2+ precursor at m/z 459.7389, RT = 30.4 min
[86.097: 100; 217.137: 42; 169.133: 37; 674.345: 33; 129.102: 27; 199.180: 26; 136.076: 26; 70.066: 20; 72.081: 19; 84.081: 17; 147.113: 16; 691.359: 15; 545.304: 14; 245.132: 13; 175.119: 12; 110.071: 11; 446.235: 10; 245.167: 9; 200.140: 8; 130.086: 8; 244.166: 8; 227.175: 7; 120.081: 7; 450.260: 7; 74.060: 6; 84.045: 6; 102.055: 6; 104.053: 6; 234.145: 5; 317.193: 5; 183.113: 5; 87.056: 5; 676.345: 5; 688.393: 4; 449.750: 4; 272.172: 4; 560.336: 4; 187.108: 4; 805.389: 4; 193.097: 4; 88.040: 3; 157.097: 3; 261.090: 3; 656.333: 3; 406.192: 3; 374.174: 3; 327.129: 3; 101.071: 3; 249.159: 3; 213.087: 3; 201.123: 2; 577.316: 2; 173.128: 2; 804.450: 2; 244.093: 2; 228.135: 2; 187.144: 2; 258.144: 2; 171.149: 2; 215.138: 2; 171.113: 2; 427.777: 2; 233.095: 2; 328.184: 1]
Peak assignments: y1 +R 175.119, y3 +AA 317.193, y4 +E 446.235, y5 +V 545.304, y6 +E 674.345, y7 +M 805.389, b2 +LM 245.132, b3 +E 374.174, y6-H2O 656.333, a2 217.137, internal ME-CO 233.095, internal ME 261.090, immonium V 72.081, immonium E-H2O 84.045, immonium L/I 86.097, immonium E 102.055, immonium M 104.053
Plausible peptides:
1. LMEVEAAR [confident]
Calculated mass: 917.4641 Da
Bonds covered: 6 of 7
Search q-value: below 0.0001
Observed mass: 917.463 Da
Stretches of unproven order: none

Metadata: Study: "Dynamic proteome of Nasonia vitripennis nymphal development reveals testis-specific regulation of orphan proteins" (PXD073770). The sample was obtained from Nasonia vitripennis. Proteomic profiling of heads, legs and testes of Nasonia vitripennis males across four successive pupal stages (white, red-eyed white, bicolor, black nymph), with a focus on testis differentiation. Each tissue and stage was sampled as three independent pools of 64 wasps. Proteolysis was carried out with trypsin. Measurements were performed with Q Exactive HF as the instrument.